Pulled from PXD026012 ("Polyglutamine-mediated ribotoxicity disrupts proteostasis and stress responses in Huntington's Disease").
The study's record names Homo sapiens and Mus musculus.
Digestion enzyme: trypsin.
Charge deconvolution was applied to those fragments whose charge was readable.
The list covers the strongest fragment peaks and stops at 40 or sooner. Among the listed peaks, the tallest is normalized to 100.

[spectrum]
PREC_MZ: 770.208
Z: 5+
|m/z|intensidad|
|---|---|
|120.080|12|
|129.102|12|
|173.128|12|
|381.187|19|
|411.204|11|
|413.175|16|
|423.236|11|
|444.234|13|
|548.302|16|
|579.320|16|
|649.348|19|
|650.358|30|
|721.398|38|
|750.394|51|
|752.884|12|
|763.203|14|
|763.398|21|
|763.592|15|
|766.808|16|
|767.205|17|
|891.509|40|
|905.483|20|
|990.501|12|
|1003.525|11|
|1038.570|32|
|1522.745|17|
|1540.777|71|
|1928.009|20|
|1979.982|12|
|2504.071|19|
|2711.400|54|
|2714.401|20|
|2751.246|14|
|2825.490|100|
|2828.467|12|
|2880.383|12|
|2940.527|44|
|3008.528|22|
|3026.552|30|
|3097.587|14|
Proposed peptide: ALEKGLEILTDM[Oxidation]SRPVQLSDRETLLNSATTSLNSK
Posterior probability: 60%
Other contenders: something else [40%]
Measured neutral mass: 3846.004 Da
Ion assignments: 129.102: y1-H2O, 444.234: y4-NH3, 548.302: y5, 649.348: y6, 750.394: y7, 766.808: precursor-NH3^5+, 1540.777: b28-NH3^2+, 2825.490: b25, 2880.383: y26, 3008.528: b27-H2O, 3026.552: b27, 3097.587: b28